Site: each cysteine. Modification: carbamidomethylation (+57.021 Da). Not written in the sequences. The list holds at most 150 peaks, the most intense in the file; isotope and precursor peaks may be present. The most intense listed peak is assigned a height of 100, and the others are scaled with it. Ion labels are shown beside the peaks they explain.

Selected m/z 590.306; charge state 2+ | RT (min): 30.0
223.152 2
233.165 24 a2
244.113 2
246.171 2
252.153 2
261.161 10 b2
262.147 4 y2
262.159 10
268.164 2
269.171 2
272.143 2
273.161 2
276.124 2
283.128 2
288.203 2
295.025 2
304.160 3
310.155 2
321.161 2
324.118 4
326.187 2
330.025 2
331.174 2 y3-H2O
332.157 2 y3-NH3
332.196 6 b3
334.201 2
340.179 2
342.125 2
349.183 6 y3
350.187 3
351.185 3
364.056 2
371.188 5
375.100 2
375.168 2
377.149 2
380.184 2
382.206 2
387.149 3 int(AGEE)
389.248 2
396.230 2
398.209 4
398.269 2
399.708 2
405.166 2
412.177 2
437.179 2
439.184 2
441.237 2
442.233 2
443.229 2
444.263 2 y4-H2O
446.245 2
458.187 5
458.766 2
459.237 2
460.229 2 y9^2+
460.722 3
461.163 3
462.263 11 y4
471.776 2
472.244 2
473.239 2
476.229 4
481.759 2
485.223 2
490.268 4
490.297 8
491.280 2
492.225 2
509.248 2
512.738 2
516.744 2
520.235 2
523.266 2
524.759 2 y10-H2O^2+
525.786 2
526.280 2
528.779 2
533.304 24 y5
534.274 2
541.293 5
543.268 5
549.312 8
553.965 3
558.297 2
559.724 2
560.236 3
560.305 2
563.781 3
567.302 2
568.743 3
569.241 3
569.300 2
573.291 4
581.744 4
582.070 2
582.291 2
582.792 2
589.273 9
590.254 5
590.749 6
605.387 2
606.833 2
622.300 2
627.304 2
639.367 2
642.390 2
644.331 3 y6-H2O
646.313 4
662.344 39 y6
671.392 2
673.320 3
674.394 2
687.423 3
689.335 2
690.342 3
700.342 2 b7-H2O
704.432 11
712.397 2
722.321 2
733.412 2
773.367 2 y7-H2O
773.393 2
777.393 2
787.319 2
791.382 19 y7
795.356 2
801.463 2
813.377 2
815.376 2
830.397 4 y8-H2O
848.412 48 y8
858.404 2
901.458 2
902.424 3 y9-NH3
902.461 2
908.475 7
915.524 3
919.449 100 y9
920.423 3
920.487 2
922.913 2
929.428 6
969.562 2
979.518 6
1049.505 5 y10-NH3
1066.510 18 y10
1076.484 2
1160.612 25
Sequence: LFAGEEALSSR
Match probability: 99%
Modified residues: none
Theoretical neutral mass: 1178.5932 Da
Cleavages seen: 9 of 10
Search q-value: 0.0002
From protein: Bifunctional glutamine synthetase adenylyltransferase/adenylyl-removing enzyme (glnE, Q9A4S7)
Residues: 477-487
Protein's organism: Caulobacter vibrioides
Measured neutral mass: 1178.597 Da
Order not fixed by the main ion series: S10-R11

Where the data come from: Origin (species): Caulobacter vibrioides NA1000. Conditions of this sample: strain: NA1000; material: whole cells. The digestion used trypsin. Spectra were acquired on timsTOF Pro.